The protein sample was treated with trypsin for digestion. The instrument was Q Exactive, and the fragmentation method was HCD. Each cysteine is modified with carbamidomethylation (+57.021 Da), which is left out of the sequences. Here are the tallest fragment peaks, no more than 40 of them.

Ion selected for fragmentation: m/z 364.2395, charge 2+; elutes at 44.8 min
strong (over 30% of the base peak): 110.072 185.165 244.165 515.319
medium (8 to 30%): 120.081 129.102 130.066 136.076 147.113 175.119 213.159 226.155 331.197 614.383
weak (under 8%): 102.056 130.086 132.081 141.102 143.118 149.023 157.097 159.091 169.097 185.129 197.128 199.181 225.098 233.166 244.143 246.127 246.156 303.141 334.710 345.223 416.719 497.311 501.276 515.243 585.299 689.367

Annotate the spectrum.
147.113 y1 +K, 244.165 y2 +P, 331.197 y3 +S, 515.319 y5 +AL, 614.383 y6 +V, 213.159 b2 +LV, 129.102 y1-H2O, 130.086 y1-NH3, 226.155 y2-H2O, 497.311 y5-H2O, 185.165 a2, 185.129 AL internal

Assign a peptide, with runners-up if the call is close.
LVALSPK
Estimated probability: 95%

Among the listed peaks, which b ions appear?
b2.

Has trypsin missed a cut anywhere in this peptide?
It has none.

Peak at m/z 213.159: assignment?
The peak at m/z 213.159 is assigned to b2, which represents the first 2 residues (LV), charge 1+.